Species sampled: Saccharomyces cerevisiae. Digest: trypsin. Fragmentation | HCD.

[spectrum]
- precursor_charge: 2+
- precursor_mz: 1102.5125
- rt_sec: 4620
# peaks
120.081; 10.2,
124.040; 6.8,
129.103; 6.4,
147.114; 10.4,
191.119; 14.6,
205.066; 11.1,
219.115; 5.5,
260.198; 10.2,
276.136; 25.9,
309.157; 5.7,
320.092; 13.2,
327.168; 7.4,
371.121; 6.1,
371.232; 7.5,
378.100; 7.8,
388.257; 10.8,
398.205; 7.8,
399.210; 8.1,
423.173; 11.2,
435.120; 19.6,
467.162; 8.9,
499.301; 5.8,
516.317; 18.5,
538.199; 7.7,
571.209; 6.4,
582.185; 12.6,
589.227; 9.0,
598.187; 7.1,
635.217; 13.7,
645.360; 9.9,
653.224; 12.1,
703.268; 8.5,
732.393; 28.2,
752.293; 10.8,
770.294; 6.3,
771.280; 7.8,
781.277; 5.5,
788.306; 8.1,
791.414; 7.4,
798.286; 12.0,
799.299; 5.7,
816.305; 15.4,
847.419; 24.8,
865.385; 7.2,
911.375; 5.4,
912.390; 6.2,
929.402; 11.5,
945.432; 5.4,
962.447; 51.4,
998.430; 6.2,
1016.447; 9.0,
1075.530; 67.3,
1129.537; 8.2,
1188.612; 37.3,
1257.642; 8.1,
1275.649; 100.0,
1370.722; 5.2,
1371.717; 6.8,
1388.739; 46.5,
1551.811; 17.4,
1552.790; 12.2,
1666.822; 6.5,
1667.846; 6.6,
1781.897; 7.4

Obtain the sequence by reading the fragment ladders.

The precursor is at m/z 1102.5125, its charge is 2+, and its neutral mass is 2203.010 Da.

y series, read from the C-terminus, starting from water plus a proton (19.018):
y1 147.114: +128.096 = K
y2 260.198: +113.084 = L/I
y3 388.257: +128.059 = Q
y4 516.317: +128.060 = Q
y5 645.360: +129.043 = E
y6 732.393: +87.033 = S
y7 847.419: +115.026 = D
y8 962.447: +115.028 = D
y9 1075.530: +113.083 = L/I
y10 1188.612: +113.082 = L/I
y11 1275.649: +87.037 = S
y12 1388.739: +113.090 = L/I
y14 1666.822: +278.083 = a gap (could be D + Y, or M + M(+15.99), in either order)
Going from the last y ion to the whole peptide (MH+): 537.20 = a gap, not read here

Series: b; read from: N-terminus; start: a proton (1.007):
b2 219.115: +218.108 = a gap (could be A + F, in either order)
b3 276.136: +57.021 = G
b4 423.173: +147.037 = M(+15.99)
b5 538.199: +115.026 = D
b6 653.224: +115.025 = D

Joining the ladders at b 653.224 and y 1388.739: 163.06 = Y

Together the steps give <gap 218.108>GM[+15.9949]DDYLSLLDDSEQQLK, with each open stretch written as its mass. Each L may be isoleucine.

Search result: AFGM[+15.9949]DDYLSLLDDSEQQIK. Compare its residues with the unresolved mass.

AF accounts for the 218.108 gap (calc. 218.106).
Calculated mass 2202.999 Da; observed 2203.010 Da.

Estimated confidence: 0.99
Ion assignments: 147.114 y1, 260.198 y2, 388.257 y3, 516.317 y4, 645.360 y5, 732.393 y6, 847.419 y7, 962.447 y8, 1075.530 y9, 1188.612 y10, 1275.649 y11, 1388.739 y12, 1666.822 y14, 219.115 b2, 276.136 b3, 423.173 b4, 538.199 b5, 653.224 b6, 129.103 y1-H2O, 371.232 y3-NH3, 1257.642 y11-H2O, 1370.722 y12-H2O, 1371.717 y12-NH3, 589.227 b6-CH4SO, 635.217 b6-H2O, 752.293 b7-CH4SO, 798.286 b7-H2O, 191.119 a2, 205.066 GM[+15.9949] internal, 320.092 GM[+15.9949]D internal, 378.100 M[+15.9949]DD internal, 435.120 GM[+15.9949]DD internal, 467.162 FGM[+15.9949]D internal, 120.081 imm F